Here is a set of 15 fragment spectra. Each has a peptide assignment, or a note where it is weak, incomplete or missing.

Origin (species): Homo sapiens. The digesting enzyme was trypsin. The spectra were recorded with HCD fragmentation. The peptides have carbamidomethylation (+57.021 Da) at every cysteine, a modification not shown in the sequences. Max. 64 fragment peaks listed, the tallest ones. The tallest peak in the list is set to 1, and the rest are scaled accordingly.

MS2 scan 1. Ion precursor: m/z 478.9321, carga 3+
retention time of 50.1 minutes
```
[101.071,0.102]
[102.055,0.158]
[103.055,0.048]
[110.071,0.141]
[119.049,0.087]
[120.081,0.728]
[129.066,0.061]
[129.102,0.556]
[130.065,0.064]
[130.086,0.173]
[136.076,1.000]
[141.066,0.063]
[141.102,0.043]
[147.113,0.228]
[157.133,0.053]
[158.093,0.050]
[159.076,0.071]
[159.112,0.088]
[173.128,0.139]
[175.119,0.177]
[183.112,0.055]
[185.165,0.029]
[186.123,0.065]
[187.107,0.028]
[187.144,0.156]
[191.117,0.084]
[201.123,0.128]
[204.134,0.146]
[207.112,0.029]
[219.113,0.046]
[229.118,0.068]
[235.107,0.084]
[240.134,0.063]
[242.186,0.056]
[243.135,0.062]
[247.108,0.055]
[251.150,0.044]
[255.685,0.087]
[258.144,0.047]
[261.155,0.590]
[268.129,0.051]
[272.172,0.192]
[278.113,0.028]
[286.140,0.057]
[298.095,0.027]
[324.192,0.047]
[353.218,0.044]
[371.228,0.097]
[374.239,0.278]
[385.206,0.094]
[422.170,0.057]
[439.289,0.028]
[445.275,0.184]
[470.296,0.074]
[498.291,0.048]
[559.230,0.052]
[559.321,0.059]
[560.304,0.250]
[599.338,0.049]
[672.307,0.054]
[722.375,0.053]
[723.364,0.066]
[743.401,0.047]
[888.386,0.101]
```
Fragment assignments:
y1 147.113
y2 204.134
y3 261.155
y4 374.239
y5 445.275
y6 560.304
y7 723.364
b2 242.186
b3 371.228
b4 470.296
y1-H2O 129.102
y1-NH3 130.086
y2-H2O 186.123
y2-NH3 187.107
b3-H2O 353.218
EV-CO internal 201.123
EV internal 229.118
KE-H2O internal 240.134
LE internal 243.135
KE internal 258.144
Imm-E 102.055
Imm-Y 136.076
Ranked matches:
1. LKEVLEYN[Deamidated]AIGGK - high
Backbone bonds with an ion: 10 of 12
Observed mass: 1433.774 Da

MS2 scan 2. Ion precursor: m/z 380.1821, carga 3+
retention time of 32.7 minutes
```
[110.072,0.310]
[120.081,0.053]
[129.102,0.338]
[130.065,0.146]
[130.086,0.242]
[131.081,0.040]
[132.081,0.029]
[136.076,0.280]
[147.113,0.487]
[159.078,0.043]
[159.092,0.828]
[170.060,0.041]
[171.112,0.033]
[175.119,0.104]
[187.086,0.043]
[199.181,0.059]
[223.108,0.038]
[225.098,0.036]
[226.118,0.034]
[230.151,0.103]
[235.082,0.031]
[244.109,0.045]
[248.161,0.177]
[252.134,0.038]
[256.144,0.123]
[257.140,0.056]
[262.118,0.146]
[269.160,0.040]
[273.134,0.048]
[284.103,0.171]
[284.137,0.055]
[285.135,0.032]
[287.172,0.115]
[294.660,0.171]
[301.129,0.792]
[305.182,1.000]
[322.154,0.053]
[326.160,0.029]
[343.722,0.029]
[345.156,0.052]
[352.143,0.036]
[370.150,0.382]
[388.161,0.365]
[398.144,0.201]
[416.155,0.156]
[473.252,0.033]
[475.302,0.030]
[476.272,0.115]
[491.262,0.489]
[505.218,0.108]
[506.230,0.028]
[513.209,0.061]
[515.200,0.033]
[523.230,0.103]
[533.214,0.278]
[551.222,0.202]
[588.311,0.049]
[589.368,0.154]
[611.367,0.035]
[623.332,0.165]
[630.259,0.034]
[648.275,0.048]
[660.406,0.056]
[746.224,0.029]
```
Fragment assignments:
y1 147.113
y2 248.161
y3 305.182
y4 491.262
y5 588.311
y5 2+ 294.660
b2 301.129
b3 388.161
b4 551.222
b5 648.275
y1-H2O 129.102
y1-NH3 130.086
y2-H2O 230.151
y3-H2O 287.172
y4-H2O 473.252
b3-H2O 370.150
b4-H2O 533.214
a2 273.134
a4 523.230
GT-CO internal 131.081
GT internal 159.078
HS internal 225.098
WG internal 244.109
PW-CO internal 256.144
PW internal 284.137
WGT internal 345.156
Imm-H 110.072
Imm-Y 136.076
Imm-W 159.092
Ranked matches:
1. YHSYPWGTK - high
Backbone bonds with an ion: 7 of 8
Observed mass: 1137.524 Da

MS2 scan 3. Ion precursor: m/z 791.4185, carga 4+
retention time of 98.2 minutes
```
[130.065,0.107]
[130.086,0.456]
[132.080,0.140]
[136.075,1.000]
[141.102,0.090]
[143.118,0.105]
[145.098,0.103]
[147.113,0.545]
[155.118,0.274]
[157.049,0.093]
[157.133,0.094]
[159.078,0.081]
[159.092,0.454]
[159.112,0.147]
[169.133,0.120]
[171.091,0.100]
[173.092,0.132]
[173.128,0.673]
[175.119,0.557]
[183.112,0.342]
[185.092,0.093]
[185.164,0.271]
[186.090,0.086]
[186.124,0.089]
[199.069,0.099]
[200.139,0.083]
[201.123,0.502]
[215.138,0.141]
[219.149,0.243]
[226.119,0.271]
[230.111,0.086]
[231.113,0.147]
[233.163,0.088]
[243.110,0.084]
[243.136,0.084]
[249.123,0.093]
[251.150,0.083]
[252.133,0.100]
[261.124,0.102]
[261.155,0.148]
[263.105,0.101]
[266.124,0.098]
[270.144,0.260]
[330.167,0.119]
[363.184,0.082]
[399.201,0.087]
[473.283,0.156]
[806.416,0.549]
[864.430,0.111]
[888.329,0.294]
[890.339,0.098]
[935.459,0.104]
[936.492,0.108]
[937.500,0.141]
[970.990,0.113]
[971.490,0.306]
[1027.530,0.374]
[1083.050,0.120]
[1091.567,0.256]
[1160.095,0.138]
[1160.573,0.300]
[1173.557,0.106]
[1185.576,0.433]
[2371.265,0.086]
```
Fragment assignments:
y1 175.119
y4 473.283
y10 1185.576
y14 2+ 806.416
y17 2+ 970.990
y18 2+ 1027.530
y19 2+ 1091.567
y20 2+ 1160.095
b2 201.123
y19-NH3 2+ 1083.050
b2-H2O 183.112
b3-H2O 270.144
a2 173.128
SLE internal 330.167
y17 2+ 13C 971.490
Ranked matches:
1. LSSLESLLHQLTLDQAARPQETQEGLQR isolated at M+1 - fairly high
Backbone bonds with an ion: 9 of 27
Observed mass: 3161.645 Da (M+1 peak)

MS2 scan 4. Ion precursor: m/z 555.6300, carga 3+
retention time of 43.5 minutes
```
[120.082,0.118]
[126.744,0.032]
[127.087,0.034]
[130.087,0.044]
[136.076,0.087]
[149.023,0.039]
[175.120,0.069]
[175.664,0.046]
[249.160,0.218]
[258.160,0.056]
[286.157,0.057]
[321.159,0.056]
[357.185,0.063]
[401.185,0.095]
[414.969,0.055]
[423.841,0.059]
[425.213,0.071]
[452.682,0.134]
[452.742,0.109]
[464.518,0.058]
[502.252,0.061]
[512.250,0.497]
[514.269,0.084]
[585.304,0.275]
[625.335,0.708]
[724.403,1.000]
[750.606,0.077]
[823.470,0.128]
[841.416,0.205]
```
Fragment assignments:
y1 175.120
y3 425.213
y4 512.250
y5 625.335
y6 724.403
y7 823.470
b2 286.157
b3 401.185
b4 514.269
b5 585.304
y2-NH3 321.159
a2 258.160
Imm-Y 136.076
Ranked matches:
1. VWDLAQQVVLSSYR isolated at M+1 - low
2. VWDLAQQ[Deamidated]VVLSSYR - very low
3. VWDLAQ[Deamidated]QVVLSSYR - very low
Observed mass: 1663.868 Da (M+1 peak)

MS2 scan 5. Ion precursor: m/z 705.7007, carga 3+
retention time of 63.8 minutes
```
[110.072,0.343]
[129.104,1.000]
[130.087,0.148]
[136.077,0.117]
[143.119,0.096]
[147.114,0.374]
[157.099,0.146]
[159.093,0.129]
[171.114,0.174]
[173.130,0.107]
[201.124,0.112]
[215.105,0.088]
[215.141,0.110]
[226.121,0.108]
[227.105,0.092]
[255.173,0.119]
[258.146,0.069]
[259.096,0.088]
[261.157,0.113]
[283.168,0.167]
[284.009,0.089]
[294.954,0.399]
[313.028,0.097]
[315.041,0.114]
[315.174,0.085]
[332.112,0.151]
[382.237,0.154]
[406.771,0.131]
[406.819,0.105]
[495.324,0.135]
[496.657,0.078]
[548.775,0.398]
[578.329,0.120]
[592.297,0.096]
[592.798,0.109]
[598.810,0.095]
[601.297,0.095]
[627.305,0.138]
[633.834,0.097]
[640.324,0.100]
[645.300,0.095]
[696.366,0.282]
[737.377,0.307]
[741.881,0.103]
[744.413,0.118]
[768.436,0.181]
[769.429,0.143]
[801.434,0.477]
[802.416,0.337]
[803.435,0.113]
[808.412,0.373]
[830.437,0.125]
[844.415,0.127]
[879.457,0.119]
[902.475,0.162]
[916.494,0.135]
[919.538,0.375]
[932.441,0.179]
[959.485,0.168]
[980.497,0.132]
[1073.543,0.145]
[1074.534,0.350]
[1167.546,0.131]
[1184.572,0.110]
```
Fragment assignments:
y1 147.114
y2 261.157
y6 744.413
y7 801.434
y8 902.475
y10 1073.543
y11 2+ 601.297
b2 157.099
b3 258.146
y1-NH3 130.087
y5-H2O 2+ 315.174
y11-NH3 1184.572
y11-H2O 2+ 592.297
y11-NH3 2+ 592.798
b7-H2O 696.366
a2 129.104
TN[Deamidated]D internal 332.112
Imm-W 159.093
Ranked matches:
1. GVTN[Deamidated]DLLSIQGNTGPSWINK - medium
2. GVTNDLLSIQ[Deamidated]GNTGPSWINK - very low
3. GVTNDLLSIQGN[Deamidated]TGPSWINK - very low
The fragments leave the site open.
Observed mass: 2114.080 Da

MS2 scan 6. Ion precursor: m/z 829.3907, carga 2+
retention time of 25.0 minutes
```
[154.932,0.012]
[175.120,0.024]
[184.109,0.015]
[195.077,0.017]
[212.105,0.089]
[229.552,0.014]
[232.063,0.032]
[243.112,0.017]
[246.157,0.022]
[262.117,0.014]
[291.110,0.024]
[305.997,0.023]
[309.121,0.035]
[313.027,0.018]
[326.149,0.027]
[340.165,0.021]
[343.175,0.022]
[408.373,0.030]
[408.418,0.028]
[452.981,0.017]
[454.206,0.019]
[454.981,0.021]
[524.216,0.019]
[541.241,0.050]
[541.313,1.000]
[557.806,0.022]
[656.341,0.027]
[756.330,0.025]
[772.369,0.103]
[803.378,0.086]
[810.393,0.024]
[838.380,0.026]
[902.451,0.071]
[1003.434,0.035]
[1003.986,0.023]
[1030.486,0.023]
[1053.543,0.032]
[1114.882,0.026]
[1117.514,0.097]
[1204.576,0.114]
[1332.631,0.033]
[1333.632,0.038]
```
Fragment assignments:
y1 175.120
y2 246.157
y5 541.313
y6 656.341
y7 803.378
y8 902.451
y11 1204.576
y12 1332.631
y14 2+ 772.369
b2 212.105
b3 326.149
b4 454.206
b5 541.241
b7 756.330
y10-CH4SO 1053.543
b2-NH3 195.077
b3-NH3 309.121
b5-NH3 524.216
b8-NH3 838.380
a2 184.109
NQ internal 243.112
PNQ internal 340.165
y12 13C 1333.632
Ranked matches:
1. NPNQSSQVM[Oxidation]DPPTAR - high
Backbone bonds with an ion: 11 of 14
Observed mass: 1656.767 Da

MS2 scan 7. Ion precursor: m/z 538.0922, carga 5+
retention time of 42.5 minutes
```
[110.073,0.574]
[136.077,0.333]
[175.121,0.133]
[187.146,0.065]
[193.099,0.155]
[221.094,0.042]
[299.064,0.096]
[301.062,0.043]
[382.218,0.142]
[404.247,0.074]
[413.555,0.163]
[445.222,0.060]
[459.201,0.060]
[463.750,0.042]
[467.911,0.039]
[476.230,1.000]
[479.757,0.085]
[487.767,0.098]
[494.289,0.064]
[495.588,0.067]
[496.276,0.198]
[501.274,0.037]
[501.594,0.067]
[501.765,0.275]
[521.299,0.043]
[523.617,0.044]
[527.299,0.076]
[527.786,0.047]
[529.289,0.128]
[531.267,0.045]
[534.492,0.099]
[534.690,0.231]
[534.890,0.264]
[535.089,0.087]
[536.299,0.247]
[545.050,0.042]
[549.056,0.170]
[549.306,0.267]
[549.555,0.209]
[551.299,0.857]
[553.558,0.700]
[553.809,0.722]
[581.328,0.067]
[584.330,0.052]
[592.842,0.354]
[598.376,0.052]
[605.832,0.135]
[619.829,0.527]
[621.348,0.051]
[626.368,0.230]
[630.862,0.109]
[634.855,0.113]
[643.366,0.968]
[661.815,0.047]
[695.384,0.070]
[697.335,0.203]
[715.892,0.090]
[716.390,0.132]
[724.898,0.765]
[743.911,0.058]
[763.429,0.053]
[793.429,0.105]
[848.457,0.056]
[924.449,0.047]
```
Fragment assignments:
y1 175.121
y3 494.289
y7 2+ 479.757
y8 2+ 536.299
y9 2+ 592.842
y10 2+ 643.366
y11 2+ 724.898
y12 2+ 793.429
y12 3+ 529.289
b4 476.230
b8 2+ 445.222
b9 2+ 501.765
b10 2+ 551.299
b11 2+ 619.829
b11 3+ 413.555
b12 3+ 467.911
b13 3+ 501.594
y8-NH3 2+ 527.786
y9-NH3 2+ 584.330
y10-NH3 2+ 634.855
y11-H2O 2+ 715.892
y11-NH3 2+ 716.390
b4-NH3 459.201
parent-H2O 5+ 534.492
parent-NH3 5+ 534.690
Imm-H 110.073
Imm-Y 136.077
parent-NH3 5+ 13C 534.890
parent-NH3 5+ 13C2 535.089
Ranked matches:
1. RFGDERGAIVHYTILNNHVYRR - high
Backbone bonds with an ion: 11 of 21
Observed mass: 2685.425 Da

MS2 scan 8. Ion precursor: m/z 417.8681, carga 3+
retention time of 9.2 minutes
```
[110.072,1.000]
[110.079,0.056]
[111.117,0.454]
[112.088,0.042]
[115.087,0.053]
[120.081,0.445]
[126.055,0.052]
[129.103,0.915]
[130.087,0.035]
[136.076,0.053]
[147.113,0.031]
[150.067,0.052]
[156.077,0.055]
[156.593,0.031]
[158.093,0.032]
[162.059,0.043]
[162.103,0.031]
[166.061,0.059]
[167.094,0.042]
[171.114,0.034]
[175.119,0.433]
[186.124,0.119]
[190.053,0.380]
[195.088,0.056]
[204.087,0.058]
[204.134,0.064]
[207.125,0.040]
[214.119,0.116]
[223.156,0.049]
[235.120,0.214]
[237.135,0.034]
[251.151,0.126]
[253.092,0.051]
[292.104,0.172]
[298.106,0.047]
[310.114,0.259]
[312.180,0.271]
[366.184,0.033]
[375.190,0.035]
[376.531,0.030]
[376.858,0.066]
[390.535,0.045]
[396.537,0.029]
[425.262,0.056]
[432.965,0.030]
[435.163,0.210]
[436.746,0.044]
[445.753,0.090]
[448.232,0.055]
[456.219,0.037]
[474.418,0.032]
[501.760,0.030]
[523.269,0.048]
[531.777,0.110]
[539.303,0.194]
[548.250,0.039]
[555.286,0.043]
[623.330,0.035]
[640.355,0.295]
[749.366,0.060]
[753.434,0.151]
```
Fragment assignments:
y1 175.119
y2 312.180
y2 2+ 156.593
y3 425.262
y4 539.303
y5 640.355
y6 753.434
y7 2+ 445.753
y9 2+ 531.777
b1 190.053
y1-NH3 158.093
y5-NH3 623.330
y7-H2O 2+ 436.746
y9-NH3 2+ 523.269
b3-CH4SO 298.106
b4-CH4SO 435.163
b5-CH4SO 548.250
a1 162.059
parent-CH4SO 3+ 396.537
HL-CO internal 223.156
HL internal 251.151
DH internal 253.092
GDH internal 310.114
Imm-H 110.072
Imm-R-NH3 112.088
Ranked matches:
1. [Acetyl]-M[Oxidation]GDHLTNLHR - high
Backbone bonds with an ion: 8 of 9
Observed mass: 1250.582 Da

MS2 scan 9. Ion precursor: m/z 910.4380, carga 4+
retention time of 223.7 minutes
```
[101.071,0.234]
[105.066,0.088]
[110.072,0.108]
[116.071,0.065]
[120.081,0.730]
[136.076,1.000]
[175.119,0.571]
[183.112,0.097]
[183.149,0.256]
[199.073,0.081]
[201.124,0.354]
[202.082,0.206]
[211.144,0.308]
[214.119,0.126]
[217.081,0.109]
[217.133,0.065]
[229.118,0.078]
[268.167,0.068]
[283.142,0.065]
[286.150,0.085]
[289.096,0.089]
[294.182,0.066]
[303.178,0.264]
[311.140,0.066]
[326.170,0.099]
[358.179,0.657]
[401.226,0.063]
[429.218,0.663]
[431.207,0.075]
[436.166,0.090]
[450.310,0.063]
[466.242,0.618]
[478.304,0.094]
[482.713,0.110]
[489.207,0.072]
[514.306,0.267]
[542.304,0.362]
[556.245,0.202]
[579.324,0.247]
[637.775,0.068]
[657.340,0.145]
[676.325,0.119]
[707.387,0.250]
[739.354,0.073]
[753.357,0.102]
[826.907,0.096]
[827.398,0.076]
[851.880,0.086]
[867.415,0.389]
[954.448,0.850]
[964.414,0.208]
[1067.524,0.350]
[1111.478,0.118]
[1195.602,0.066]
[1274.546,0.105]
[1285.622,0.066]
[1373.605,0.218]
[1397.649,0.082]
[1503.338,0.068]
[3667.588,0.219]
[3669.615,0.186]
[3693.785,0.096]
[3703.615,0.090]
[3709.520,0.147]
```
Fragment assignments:
y1 175.119
y2 303.178
y3 466.242
y4 579.324
y5 707.387
y6 867.415
y7 954.448
y8 1067.524
y11 1397.649
b2 229.118
b3 326.170
y2-NH3 286.150
a2 201.124
LP-CO internal 183.149
SE-H2O internal 199.073
NS internal 202.082
LP internal 211.144
VN internal 214.119
SE internal 217.081
CQ internal 289.096
FY internal 311.140
PLM[Oxidation] internal 358.179
PLM[Oxidation]A internal 429.218
CQF internal 436.166
PLM[Oxidation]AL internal 542.304
PPCHAL internal 676.325
Imm-Q 101.071
Imm-H 110.072
Imm-F 120.081
Imm-Y 136.076
Ranked matches:
1. DLPLM[Oxidation]ALPPCHALCQFYVVNSELSCQLYQR - fairly high
Backbone bonds with an ion: 11 of 29
Observed mass: 3637.723 Da

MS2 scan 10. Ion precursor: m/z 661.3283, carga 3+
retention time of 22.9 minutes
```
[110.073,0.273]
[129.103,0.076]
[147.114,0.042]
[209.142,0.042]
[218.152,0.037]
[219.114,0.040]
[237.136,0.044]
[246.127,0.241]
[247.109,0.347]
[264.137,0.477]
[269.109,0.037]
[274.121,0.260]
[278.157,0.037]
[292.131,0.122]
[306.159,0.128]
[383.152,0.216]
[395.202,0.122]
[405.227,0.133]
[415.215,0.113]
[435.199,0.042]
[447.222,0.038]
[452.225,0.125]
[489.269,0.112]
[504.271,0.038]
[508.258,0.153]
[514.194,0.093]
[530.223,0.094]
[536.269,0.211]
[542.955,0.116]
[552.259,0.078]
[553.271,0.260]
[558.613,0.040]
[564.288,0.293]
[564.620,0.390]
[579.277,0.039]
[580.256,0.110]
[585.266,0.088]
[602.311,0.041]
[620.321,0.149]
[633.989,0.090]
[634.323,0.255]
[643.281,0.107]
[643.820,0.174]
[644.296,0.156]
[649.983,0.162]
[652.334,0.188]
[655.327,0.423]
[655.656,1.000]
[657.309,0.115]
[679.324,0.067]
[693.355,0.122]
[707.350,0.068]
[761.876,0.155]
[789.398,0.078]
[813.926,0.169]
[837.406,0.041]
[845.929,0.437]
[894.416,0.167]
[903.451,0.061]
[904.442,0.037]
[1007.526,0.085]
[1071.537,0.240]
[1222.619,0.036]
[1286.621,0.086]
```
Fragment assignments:
y1 147.114
y2 218.152
y4 452.225
y5 553.271
y6 652.334
y7 789.398
y7 2+ 395.202
y8 903.451
y10 1071.537
y10 2+ 536.269
y12 1286.621
y12 2+ 643.820
y13 2+ 693.355
y14 2+ 761.876
y16 2+ 845.929
y16 3+ 564.288
b2 292.131
y1-H2O 129.103
y4-NH3 435.199
y5-CH4SO 489.269
y6-H2O 634.323
y10-CH4SO 2+ 504.271
y16-CH4SO 2+ 813.926
y16-NH3 2+ 837.406
b2-H2O 274.121
b5-H2O 579.277
b5-NH3 580.256
b6-NH3 679.324
b8-NH3 894.416
b8-H2O 2+ 447.222
b12-NH3 2+ 657.309
a2 264.137
parent-H2O 3+ 655.327
parent-NH3 3+ 655.656
HV-CO internal 209.142
HV internal 237.136
PAH internal 306.159
PAHV internal 405.227
PAHVSQ internal 620.321
Imm-H 110.073
y16 3+ 13C 564.620
Ranked matches:
1. QYPAHVSQPANHVTSM[Oxidation]AK - high
Backbone bonds with an ion: 12 of 17
Observed mass: 1980.963 Da

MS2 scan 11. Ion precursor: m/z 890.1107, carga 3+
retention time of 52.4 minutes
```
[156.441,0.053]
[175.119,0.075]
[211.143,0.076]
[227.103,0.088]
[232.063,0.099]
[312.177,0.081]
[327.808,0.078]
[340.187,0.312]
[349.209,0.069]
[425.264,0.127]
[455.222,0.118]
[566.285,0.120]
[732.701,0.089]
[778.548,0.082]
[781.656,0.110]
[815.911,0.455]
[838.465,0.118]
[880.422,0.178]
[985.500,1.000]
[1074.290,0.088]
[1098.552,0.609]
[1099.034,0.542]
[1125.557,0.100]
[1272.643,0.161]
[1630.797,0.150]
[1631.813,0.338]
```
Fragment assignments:
y1 175.119
y2 312.177
y3 425.264
y6 838.465
y10 1272.643
y13 1630.797
y13 2+ 815.911
y14 2+ 880.422
y16 2+ 985.500
y18 2+ 1098.552
b5-H2O 455.222
PI internal 211.143
PE internal 227.103
EPI internal 340.187
Ranked matches:
1. LSQGSPEPIEPNFFTADYHLLHR - fairly high
Backbone bonds with an ion: 9 of 22
Observed mass: 2667.310 Da

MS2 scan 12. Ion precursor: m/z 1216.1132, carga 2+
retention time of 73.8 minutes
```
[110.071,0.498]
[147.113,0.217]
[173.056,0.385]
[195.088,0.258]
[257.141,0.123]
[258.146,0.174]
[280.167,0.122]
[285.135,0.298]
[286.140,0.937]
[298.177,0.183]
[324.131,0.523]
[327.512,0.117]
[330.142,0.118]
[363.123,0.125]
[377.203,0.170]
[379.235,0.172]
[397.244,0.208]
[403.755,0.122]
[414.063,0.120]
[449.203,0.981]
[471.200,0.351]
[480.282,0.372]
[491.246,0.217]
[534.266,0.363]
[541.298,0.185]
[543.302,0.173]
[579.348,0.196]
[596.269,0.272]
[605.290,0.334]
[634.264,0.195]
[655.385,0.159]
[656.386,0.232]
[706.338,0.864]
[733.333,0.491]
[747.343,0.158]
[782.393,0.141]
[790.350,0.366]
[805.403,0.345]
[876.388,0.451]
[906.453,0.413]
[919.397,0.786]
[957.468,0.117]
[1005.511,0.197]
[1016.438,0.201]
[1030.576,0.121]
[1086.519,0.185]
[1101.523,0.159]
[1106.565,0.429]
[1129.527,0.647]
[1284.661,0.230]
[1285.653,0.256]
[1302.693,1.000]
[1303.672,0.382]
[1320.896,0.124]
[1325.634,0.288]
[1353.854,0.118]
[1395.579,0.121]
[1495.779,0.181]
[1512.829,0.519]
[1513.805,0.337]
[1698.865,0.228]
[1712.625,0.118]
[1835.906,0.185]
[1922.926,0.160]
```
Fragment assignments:
y1 147.113
y3 377.203
y4 491.246
y5 605.290
y6 706.338
y7 805.403
y8 906.453
y9 1005.511
y10 1106.565
y12 1302.693
y14 1512.829
y16 1698.865
b1 173.056
b2 286.140
b3 449.203
b4 596.269
b5 733.333
b6 790.350
b7 919.397
b8 1016.438
b9 1129.527
b11 1325.634
y12-H2O 1284.661
y12-NH3 1285.653
y14-NH3 1495.779
a2 258.146
HG internal 195.088
FH-CO internal 257.141
PVT-H2O internal 280.167
FH internal 285.135
PVT internal 298.177
HGE internal 324.131
TNN internal 330.142
PVTV internal 397.244
FHGE internal 471.200
Imm-H 110.071
Ranked matches:
1. [Carbamyl]-EIYFHGEPIPVTVTVTNNTEK - high
Backbone bonds with an ion: 18 of 20
Observed mass: 2430.212 Da

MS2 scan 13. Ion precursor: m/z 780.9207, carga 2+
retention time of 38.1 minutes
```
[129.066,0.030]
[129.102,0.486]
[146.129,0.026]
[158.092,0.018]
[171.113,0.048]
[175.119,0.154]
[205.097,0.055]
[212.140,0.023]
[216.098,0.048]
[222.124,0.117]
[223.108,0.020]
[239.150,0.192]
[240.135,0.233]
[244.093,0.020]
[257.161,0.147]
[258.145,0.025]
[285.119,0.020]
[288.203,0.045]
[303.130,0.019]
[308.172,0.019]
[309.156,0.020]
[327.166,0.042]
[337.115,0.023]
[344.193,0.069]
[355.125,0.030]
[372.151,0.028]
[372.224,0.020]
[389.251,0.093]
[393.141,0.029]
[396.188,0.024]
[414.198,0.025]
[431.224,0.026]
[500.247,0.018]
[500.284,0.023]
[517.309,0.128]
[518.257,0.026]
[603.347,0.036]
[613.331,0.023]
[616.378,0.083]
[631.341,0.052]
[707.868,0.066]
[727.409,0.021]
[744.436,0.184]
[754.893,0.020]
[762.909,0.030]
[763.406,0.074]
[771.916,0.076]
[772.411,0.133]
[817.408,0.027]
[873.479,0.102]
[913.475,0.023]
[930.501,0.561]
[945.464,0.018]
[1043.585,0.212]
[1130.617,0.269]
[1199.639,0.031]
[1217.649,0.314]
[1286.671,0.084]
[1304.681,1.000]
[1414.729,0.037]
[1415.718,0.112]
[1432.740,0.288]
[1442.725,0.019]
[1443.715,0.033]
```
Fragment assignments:
y1 175.119
y2 288.203
y3 389.251
y4 517.309
y5 616.378
y6 744.436
y7 873.479
y8 930.501
y9 1043.585
y10 1130.617
y11 1217.649
y12 1304.681
y13 1432.740
b2 257.161
b3 344.193
b4 431.224
b5 518.257
b6 631.341
b8 817.408
b9 945.464
y1-NH3 158.092
y3-NH3 372.224
y4-NH3 500.284
y6-NH3 727.409
y8-NH3 913.475
y11-H2O 1199.639
y12-H2O 1286.671
y13-H2O 1414.729
y13-NH3 1415.718
y13-H2O 2+ 707.868
b2-H2O 239.150
b2-NH3 240.135
b3-NH3 327.166
b4-NH3 414.198
b5-H2O 500.247
b6-H2O 613.331
a6 603.347
parent-H2O 2+ 771.916
parent-NH3 2+ 772.411
LG internal 171.113
QS internal 216.098
SLG internal 258.145
QSS-H2O internal 285.119
QSS internal 303.130
Ranked matches:
1. KQSSSLGEQVQTLR - high
Backbone bonds with an ion: 13 of 13
Observed mass: 1559.827 Da

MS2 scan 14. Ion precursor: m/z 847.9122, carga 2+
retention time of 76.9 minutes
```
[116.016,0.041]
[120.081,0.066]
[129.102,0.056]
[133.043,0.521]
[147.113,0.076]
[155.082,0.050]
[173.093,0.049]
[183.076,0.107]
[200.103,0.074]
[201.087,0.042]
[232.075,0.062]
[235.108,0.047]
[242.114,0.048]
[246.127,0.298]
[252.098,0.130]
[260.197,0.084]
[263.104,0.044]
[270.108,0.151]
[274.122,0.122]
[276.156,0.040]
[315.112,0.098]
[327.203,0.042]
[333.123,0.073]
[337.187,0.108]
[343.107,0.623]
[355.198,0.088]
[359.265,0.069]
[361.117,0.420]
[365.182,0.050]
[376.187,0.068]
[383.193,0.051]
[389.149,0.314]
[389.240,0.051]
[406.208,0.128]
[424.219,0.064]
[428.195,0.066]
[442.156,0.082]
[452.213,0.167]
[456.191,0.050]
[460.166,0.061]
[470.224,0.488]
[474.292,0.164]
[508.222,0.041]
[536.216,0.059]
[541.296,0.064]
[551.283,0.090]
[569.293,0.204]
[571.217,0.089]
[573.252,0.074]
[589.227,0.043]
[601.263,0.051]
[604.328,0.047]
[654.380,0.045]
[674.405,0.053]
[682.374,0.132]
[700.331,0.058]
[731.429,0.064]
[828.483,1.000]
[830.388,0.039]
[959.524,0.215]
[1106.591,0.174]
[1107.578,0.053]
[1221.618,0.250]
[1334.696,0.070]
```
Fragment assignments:
y1 147.113
y2 260.197
y3 359.265
y4 474.292
y6 674.405
y7 731.429
y8 828.483
y9 959.524
y10 1106.591
y11 1221.618
y12 1334.696
b2 201.087
b3 361.117
b5 589.227
y1-H2O 129.102
b2-H2O 183.076
b3-H2O 343.107
b4-H2O 456.191
b5-H2O 571.217
a2 173.093
a3 333.123
PG internal 155.082
AC internal 232.075
DF-CO internal 235.108
PGS internal 242.114
CI-CO internal 246.127
DF internal 263.104
CI internal 274.122
PGSI internal 355.198
IDF internal 376.187
CID internal 389.149
PGSID internal 470.224
CIDF internal 536.216
PGSIDV internal 569.293
Imm-F 120.081
Imm-C(cam) 133.043
Ranked matches:
1. EACIDFMPGSIDVIK - high
Backbone bonds with an ion: 12 of 14
Observed mass: 1693.810 Da

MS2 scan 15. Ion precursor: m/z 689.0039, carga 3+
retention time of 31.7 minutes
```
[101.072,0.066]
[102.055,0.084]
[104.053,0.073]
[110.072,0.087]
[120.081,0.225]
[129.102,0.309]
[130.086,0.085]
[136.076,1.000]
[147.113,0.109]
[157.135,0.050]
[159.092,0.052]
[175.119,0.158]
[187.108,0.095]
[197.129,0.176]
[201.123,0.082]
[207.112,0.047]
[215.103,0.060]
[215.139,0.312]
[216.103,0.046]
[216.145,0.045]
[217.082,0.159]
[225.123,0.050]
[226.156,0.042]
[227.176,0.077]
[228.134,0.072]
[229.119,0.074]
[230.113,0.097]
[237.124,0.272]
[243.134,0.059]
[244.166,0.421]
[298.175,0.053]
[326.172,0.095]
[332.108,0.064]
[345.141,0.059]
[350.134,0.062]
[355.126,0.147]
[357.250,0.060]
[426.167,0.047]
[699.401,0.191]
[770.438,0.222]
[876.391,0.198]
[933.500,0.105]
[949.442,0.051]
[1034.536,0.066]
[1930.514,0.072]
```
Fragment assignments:
y1 147.113
y2 244.166
y3 357.250
y6 699.401
y7 770.438
y8 933.500
y9 1034.536
b2 243.134
y1-H2O 129.102
y1-NH3 130.086
y2-H2O 226.156
b2-H2O 225.123
b3-H2O 326.172
a1 102.055
a2 215.139
DI-CO internal 201.123
DT internal 217.082
LN internal 228.134
DI internal 229.119
TQ internal 230.113
DTN[Deamidated] internal 332.108
TQD internal 345.141
YAD internal 350.134
Imm-Q 101.072
Imm-Y 136.076
Ranked matches:
1. EITQDTN[Deamidated]DITYADLNLPK - low
2. EITQ[Deamidated]DTNDITYADLNLPK - very low
The fragments leave the site open.
Observed mass: 2063.990 Da